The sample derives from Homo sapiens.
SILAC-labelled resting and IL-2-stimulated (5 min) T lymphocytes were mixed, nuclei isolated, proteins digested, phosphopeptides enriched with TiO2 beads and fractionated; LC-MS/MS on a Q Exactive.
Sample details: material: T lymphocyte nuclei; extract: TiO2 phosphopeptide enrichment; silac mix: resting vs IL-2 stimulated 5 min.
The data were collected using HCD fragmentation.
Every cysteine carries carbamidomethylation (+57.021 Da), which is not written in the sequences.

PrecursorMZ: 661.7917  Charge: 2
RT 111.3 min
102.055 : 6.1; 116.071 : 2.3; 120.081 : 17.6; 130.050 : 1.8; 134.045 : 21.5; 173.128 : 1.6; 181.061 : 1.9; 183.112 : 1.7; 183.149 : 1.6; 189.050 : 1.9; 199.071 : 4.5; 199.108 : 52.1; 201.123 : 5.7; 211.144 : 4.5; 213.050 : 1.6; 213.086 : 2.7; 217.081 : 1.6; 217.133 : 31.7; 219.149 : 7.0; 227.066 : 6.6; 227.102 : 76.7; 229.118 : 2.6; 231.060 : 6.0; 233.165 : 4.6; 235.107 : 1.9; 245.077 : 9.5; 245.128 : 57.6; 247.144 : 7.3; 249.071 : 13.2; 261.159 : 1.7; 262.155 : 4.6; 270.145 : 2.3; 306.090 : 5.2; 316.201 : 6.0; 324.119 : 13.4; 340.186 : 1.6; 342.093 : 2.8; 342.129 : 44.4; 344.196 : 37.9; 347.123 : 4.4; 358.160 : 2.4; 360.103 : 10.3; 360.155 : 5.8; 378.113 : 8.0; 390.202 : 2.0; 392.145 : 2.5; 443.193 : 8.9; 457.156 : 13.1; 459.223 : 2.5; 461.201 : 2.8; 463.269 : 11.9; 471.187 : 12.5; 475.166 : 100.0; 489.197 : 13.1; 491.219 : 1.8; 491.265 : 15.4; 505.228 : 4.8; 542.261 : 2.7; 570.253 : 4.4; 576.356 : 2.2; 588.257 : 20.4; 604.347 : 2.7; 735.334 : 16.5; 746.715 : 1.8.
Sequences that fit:
1. EDPFVFIPEDD: 99%
Chemical formula: C61H83N11O22; Calculated mass: 1321.5714 Da; Precursor error: -1.9 ppm; Intensity explained: 85%; Backbone bonds with an ion: 8 of 10; From protein: RNA cytosine C(5)-methyltransferase NSUN2 (NSUN2, Q08J23); Position in protein: 517-527; Observed mass: 1321.569 Da
Peak identities:
102.055 : 6.1 a1; 116.071 : 2.3 unknown; 120.081 : 17.6 F immonium; 130.050 : 1.8 unknown; 134.045 : 21.5 y1; 173.128 : 1.6 unknown; 181.061 : 1.9 unknown; 183.112 : 1.7 unknown; 183.149 : 1.6 internal-IP-CO; 189.050 : 1.9 unknown; 199.071 : 4.5 unknown; 199.108 : 52.1 internal-PE-CO; 201.123 : 5.7 unknown; 211.144 : 4.5 internal-IP; 213.050 : 1.6 unknown; 213.086 : 2.7 internal-DP; 217.081 : 1.6 a2; 217.133 : 31.7 internal-PF-CO; 219.149 : 7.0 internal-FV-CO; 227.066 : 6.6 b2-H2O; 227.102 : 76.7 internal-PE; 229.118 : 2.6 unknown; 231.060 : 6.0 y2-H2O; 233.165 : 4.6 internal-FI-CO; 235.107 : 1.9 unknown; 245.077 : 9.5 b2; 245.128 : 57.6 internal-PF; 247.144 : 7.3 internal-FV; 249.071 : 13.2 y2; 261.159 : 1.7 internal-FI; 262.155 : 4.6 unknown; 270.145 : 2.3 unknown; 306.090 : 5.2 unknown; 316.201 : 6.0 unknown; 324.119 : 13.4 b3-H2O; 340.186 : 1.6 internal-IPE; 342.093 : 2.8 unknown; 342.129 : 44.4 b3; 344.196 : 37.9 internal-PFV; 347.123 : 4.4 unknown; 358.160 : 2.4 unknown; 360.103 : 10.3 y3-H2O; 360.155 : 5.8 internal-DPF; 378.113 : 8.0 y3; 390.202 : 2.0 unknown; 392.145 : 2.5 unknown; 443.193 : 8.9 unknown; 457.156 : 13.1 y4-H2O; 459.223 : 2.5 internal-DPFV; 461.201 : 2.8 a4; 463.269 : 11.9 unknown; 471.187 : 12.5 b4-H2O; 475.166 : 100.0 y4; 489.197 : 13.1 b4; 491.219 : 1.8 unknown; 491.265 : 15.4 internal-PFVF; 505.228 : 4.8 unknown; 542.261 : 2.7 unknown; 570.253 : 4.4 b5-H2O; 576.356 : 2.2 unknown; 588.257 : 20.4 unknown; 604.347 : 2.7 internal-PFVFI; 735.334 : 16.5 b6; 746.715 : 1.8 unknown.